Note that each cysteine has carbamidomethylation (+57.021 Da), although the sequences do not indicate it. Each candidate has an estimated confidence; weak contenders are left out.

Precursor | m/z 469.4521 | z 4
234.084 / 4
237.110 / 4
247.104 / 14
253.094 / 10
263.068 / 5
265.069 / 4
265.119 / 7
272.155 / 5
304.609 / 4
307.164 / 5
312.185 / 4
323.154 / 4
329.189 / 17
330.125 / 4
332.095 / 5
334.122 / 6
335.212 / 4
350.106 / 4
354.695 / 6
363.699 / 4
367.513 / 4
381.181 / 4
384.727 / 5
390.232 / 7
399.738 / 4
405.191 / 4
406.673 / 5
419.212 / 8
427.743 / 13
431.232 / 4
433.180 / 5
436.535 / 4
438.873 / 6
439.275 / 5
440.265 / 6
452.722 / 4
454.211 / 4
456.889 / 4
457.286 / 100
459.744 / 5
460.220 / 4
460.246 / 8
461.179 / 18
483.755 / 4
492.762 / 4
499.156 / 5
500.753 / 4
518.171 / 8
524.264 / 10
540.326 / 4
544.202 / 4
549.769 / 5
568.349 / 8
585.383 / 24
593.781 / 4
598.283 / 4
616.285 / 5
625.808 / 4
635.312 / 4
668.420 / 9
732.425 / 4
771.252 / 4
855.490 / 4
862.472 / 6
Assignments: 265.12: a2, 427.74: y8-CH4SO++, 431.23: y7++, 439.28: y4-H2O, 440.27: y4-NH3, 457.29: y4, 459.74: y8++, 461.18: b3-H2O, 524.26: y9++, 568.35: y5-NH3, 585.38: y5, 616.29: y11-H2O++, 668.42: y6-CH4SO, 732.43: y6
Call: EYWM[Oxidation]DSEGEM[Oxidation]KPGRK (prob. 90%)
Modified residues: oxidation on M4 and oxidation on M10; Calculated mass: 1873.7975 Da; Mass error: -9.7 ppm; Intensity explained: 45%; Bonds covered: 6 of 14; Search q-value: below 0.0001; Protein: Activated RNA polymerase II transcriptional coactivator p15 (Sub1, P11031); Residues: 87-101

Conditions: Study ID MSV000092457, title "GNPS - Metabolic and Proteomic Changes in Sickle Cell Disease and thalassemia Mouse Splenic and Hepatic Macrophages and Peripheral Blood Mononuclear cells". The sample under study is from Mus musculus. Conditions of this sample: material: spleen macrophages; health: beta-thalassemia; genotype: Hbbth3/+ (heterozygous beta1/beta2 globin deletion). Enzyme used for proteolysis: trypsin. Instrument used: timsTOF Pro 2.